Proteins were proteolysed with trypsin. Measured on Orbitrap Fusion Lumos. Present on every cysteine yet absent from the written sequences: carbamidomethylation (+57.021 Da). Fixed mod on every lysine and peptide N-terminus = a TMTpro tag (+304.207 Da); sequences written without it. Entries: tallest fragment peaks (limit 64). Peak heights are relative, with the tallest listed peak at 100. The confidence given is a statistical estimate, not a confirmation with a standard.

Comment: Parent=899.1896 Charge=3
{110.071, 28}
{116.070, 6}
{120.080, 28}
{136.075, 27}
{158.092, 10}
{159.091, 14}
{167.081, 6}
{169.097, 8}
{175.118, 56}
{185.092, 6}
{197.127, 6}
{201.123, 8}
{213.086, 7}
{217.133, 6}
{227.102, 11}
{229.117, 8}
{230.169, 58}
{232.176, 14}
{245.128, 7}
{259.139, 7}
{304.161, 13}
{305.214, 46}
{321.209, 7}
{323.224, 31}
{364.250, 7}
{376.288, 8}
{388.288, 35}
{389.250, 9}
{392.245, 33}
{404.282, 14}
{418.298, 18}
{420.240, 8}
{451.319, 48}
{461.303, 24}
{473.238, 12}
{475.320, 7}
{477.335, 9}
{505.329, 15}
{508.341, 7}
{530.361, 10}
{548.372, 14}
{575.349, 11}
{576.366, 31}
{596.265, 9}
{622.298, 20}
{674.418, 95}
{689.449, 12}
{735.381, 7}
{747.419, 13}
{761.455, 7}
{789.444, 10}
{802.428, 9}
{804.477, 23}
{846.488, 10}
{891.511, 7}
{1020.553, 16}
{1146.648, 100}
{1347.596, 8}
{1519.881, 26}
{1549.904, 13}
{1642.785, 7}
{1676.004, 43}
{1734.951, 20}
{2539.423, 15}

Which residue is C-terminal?
Arginine, symbol R.

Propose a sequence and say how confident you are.
  SIALDSEPKPFIDVSVITR, 99%

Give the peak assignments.
F immonium	120.080
y1-NH3	158.092
y1	175.118
int. LD-CO	201.123
int. PF-CO	217.133
int. EP	227.102
int. LD	229.117
int. PF	245.128
y2-NH3	259.139
intact tag	305.214
a1	364.250
y3	389.250
b1	392.245
int. PFID	473.238
a2	477.335
b2	505.329
int. PK	530.361
a3	548.372
y5	575.349
b3	576.366
y6	674.418
b4	689.449
y7	789.444
b5	804.477
b6	891.511
b7	1020.553
y10	1146.648
b9	1549.904
y12	1676.004

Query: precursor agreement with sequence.
By calculation the m/z is 899.1890, which means an error of +0.6 ppm.